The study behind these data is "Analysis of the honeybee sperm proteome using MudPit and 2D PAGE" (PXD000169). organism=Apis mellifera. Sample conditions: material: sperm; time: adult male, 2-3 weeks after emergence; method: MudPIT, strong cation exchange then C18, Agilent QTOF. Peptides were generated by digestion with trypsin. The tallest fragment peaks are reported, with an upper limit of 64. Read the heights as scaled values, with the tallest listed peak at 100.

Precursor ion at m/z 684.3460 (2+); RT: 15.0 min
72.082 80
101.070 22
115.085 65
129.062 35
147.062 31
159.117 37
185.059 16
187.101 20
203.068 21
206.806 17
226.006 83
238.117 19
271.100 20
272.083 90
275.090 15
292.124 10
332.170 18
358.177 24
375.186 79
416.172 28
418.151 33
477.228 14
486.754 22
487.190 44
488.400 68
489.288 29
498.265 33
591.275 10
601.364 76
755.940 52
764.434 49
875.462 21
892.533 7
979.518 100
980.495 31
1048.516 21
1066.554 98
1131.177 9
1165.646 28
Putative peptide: DSVSSQYLIAER
Certainty: 99%
Modifications: none
Calculated mass: 1366.6729 Da
Precursor mass error: +3.4 ppm
Share of listed intensity explained: 44%
Bonds covered: 6 of 11
Fragment assignments: 72.08 imm(V), 101.07 imm(Q), 185.06 b2-H2O+, 203.07 b2+, 292.12 QY internal, 358.18 y3-NH3+, 375.19 y3+, 601.36 y5+, 764.43 y6+, 875.46 y7-NH3+, 979.52 y8+, 1048.52 y9-H2O+, 1066.55 y9+, 1165.65 y10+